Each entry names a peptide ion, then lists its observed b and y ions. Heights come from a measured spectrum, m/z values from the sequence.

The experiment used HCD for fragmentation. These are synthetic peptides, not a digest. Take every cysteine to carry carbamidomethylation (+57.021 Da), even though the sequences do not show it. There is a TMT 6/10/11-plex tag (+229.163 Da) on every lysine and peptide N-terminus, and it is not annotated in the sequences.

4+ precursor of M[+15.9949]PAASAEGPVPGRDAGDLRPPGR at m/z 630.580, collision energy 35
1. 348.219 | 100 = y6²⁺
2. 912.941 | 17 = b17²⁺
3. 539.625 | 12 = y16³⁺
4. 426.246 | 11 = y4
5. 715.038 | 10 = y22³⁺
6. 469.762 | 7 = y9²⁺
7. 377.206 | 5 = b1
8. 175.119 | 3 = y1
9. 616.333 | 2 = b4
10. 682.363 | 2 = y13²⁺
11. 808.934 | 2 = y16²⁺
12. 903.444 | 2 = b7
13. 960.466 | 2 = b8
14. 213.627 | 1 = y4²⁺
15. 695.431 | 1 = y6
16. 703.365 | 1 = b5
17. 774.402 | 1 = b6
18. 780.424 | 1 = y15²⁺
19. 791.398 | 1 = b14²⁺

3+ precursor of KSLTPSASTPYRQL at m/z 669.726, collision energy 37
1. 444.800 | 100 = b4²⁺
2. 394.276 | 87 = b3²⁺
3. 1119.579 | 65 = y10
4. 676.378 | 45 = y5
5. 337.734 | 40 = b2²⁺
6. 536.842 | 36 = b6²⁺
7. 615.877 | 34 = b8²⁺
8. 1022.527 | 25 = y9
9. 572.361 | 24 = b7²⁺
10. 666.400 | 24 = b9²⁺
11. 864.457 | 22 = y7
12. 888.592 | 19 = b4
13. 935.495 | 16 = y8
14. 787.544 | 14 = b3
15. 294.218 | 10 = b1²⁺
16. 587.428 | 10 = b1
17. 674.460 | 10 = b2
18. 777.425 | 9 = y6
19. 1220.627 | 9 = y11
20. 338.692 | 6 = y5²⁺
21. 796.458 | 6 = b11²⁺
22. 416.262 | 5 = y3
23. 560.293 | 5 = y10²⁺
24. 579.325 | 5 = y4
25. 1420.743 | 4 = y13
26. 260.160 | 3 = y2
27. 132.102 | 2 = y1
28. 1230.746 | 2 = b8
29. 1333.711 | 2 = y12

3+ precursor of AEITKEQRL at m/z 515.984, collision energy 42
1. 565.845 | 100 = b6²⁺
2. 430.250 | 93 = b2
3. 501.323 | 78 = b5²⁺
4. 416.262 | 69 = y3
5. 629.874 | 43 = b7²⁺
6. 543.334 | 38 = b3
7. 301.207 | 32 = b1
8. 502.309 | 25 = y6²⁺
9. 644.382 | 16 = b4
10. 558.851 | 15 = y7²⁺
11. 623.372 | 14 = y8²⁺
12. 288.203 | 9 = y2
13. 545.304 | 8 = y4
14. 132.102 | 7 = y1
15. 1003.610 | 6 = y6
16. 451.785 | 3 = y5²⁺
17. 902.562 | 2 = y5
18. 1116.694 | 2 = y7

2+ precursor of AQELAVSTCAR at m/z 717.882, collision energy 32
1. 742.430 | 100 = b5
2. 301.207 | 81 = b1
3. 841.498 | 77 = b6
4. 558.308 | 75 = b3
5. 1134.557 | 74 = y10
6. 175.119 | 72 = y1
7. 877.456 | 68 = y8
8. 671.393 | 58 = b4
9. 764.372 | 48 = y7
10. 1006.499 | 44 = y9
11. 429.266 | 43 = b2
12. 594.266 | 37 = y5
13. 928.530 | 31 = b7
14. 1260.646 | 30 = b10
15. 693.335 | 29 = y6
16. 1189.608 | 12 = b9
17. 246.156 | 11 = y2
18. 507.234 | 11 = y4
19. 1029.578 | 11 = b8
20. 406.187 | 8 = y3

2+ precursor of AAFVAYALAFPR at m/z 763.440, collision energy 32
1. 519.313 | 100 = b3
2. 301.207 | 92 = b1
3. 372.244 | 91 = b2
4. 908.499 | 83 = y8
5. 1225.673 | 82 = y11
6. 923.519 | 78 = b7
7. 618.381 | 68 = b4
8. 689.418 | 68 = b5
9. 1154.636 | 66 = y10
10. 1107.640 | 60 = b9
11. 1007.567 | 59 = y9
12. 272.172 | 42 = y2
13. 1036.603 | 41 = b8
14. 837.462 | 40 = y7
15. 852.482 | 38 = b6
16. 1254.708 | 27 = b10
17. 674.398 | 23 = y6
18. 419.240 | 19 = y3
19. 490.277 | 18 = y4
20. 175.119 | 16 = y1
21. 603.361 | 14 = y5

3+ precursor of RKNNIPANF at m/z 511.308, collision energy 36
1. 683.920 | 100 = b8²⁺
2. 486.311 | 92 = b4²⁺
3. 626.898 | 92 = b7²⁺
4. 542.853 | 75 = b5²⁺
5. 591.380 | 68 = b6²⁺
6. 166.086 | 47 = y1
7. 280.129 | 16 = y2
8. 448.219 | 10 = y4
9. 429.290 | 6 = b3²⁺
10. 971.615 | 6 = b4
11. 1084.699 | 6 = b5
12. 372.268 | 3 = b2²⁺
13. 386.271 | 3 = b1
14. 351.166 | 2 = y3

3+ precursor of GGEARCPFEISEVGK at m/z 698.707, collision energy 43
1. 433.297 | 100 = y2
2. 473.256 | 72 = b3
3. 350.701 | 67 = b5²⁺
4. 376.276 | 58 = y1
5. 532.366 | 47 = y3
6. 617.298 | 44 = b9²⁺
7. 748.440 | 37 = y5
8. 544.293 | 31 = b4
9. 287.192 | 18 = b1
10. 344.213 | 18 = b2
11. 661.408 | 15 = y4
12. 861.524 | 14 = y6
13. 717.356 | 13 = b11²⁺
14. 781.877 | 13 = b12²⁺
15. 700.394 | 11 = b5
16. 430.716 | 9 = b6²⁺
17. 552.777 | 8 = b8²⁺
18. 1233.588 | 8 = b9
19. 673.840 | 7 = b10²⁺
20. 990.567 | 5 = y7
21. 811.432 | 4 = y12²⁺
22. 479.242 | 3 = b7²⁺
23. 831.411 | 2 = b13²⁺
24. 1104.546 | 2 = b8
25. 1137.635 | 2 = y8

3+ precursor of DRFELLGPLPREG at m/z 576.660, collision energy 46
1. 389.208 | 100 = b4²⁺
2. 530.803 | 89 = b7²⁺
3. 458.236 | 82 = y4
4. 725.394 | 81 = y7
5. 251.153 | 38 = b2²⁺
6. 668.373 | 37 = y6
7. 579.329 | 35 = b8²⁺
8. 445.750 | 34 = b5²⁺
9. 838.478 | 29 = y8
10. 345.197 | 22 = b1
11. 502.292 | 21 = b6²⁺
12. 777.409 | 19 = b4
13. 571.320 | 18 = y5
14. 1060.599 | 15 = b7
15. 951.562 | 13 = y9
16. 890.493 | 11 = b5
17. 635.871 | 10 = b9²⁺
18. 692.391 | 9 = y12²⁺
19. 324.687 | 8 = b3²⁺
20. 361.183 | 6 = y3
21. 501.298 | 6 = b2
22. 1227.673 | 5 = y11
23. 684.398 | 4 = b10²⁺
24. 1003.577 | 4 = b6
25. 1080.605 | 4 = y10
26. 181.095 | 2 = y3²⁺
27. 648.367 | 2 = b3
28. 334.690 | 1 = y6²⁺